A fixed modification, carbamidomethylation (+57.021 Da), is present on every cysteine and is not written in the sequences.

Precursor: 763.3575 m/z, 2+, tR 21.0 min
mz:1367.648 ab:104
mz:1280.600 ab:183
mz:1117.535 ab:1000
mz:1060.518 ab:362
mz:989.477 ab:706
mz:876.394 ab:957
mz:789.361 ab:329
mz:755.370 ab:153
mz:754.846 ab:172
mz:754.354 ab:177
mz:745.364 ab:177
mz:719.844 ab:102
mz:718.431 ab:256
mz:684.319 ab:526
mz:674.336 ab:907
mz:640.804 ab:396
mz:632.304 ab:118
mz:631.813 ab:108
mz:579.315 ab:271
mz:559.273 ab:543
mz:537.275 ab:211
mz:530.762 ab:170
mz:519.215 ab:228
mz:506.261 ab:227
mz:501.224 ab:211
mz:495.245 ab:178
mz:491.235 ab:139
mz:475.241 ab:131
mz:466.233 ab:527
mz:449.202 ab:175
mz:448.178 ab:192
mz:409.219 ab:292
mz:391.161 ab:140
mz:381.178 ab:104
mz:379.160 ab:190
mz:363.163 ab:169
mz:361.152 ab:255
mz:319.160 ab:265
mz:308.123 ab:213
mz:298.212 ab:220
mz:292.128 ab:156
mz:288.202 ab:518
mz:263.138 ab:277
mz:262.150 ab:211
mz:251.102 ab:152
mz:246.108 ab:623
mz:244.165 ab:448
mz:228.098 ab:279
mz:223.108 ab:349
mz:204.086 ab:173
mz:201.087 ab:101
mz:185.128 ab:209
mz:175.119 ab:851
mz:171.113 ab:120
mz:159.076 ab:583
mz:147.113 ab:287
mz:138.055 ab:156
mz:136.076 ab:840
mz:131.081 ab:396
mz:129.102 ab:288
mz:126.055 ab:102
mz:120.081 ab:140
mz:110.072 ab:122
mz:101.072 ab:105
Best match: SASYGALSDHQFSR, probability 0.99
Molecular formula: C65H96N20O23 | Calculated monoisotopic mass: 1524.6957 Da | Mass error: +3.1 ppm | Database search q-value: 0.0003 | Observed mass: 1524.700 Da
Annotated peaks: {"y1": 175.119, "y2": 262.150, "y3": 409.219, "y4": 537.275, "y5": 674.336, "y6": 789.361, "y7": 876.394, "y8": 989.477, "y8^2+": 495.245, "y9": 1060.518, "y9^2+": 530.762, "y10": 1117.535, "y10^2+": 559.273, "y11": 1280.600, "y11^2+": 640.804, "y12^2+": 684.319, "y13^2+": 719.844, "b2": 159.076, "b3": 246.108, "b3-H2O": 228.098, "b4-H2O": 391.161, "b5-H2O": 448.178, "b6-H2O": 519.215, "b7-H2O": 632.304, "a2": 131.081, "precursor-H2O^2+": 754.354, "precursor-NH3^2+": 754.846, "int(AL)": 185.128, "int(SY-CO)": 223.108, "int(SY)": 251.102, "int(YGA)": 292.128, "int(SYG)": 308.123, "int(QFS)": 363.163, "int(ASYG)": 379.160, "imm. Q": 101.072, "imm. H": 110.072, "imm. F": 120.081, "imm. Y": 136.076}

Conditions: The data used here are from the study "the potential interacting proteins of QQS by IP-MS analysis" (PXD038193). Organism: Arabidopsis thaliana. Experimental condition: material: anthers; time: flower stage 12-15; genotype: wild type; extract: anti-FLAG immunoprecipitation. Digestion protease: trypsin. These are HCD spectra acquired on LTQ.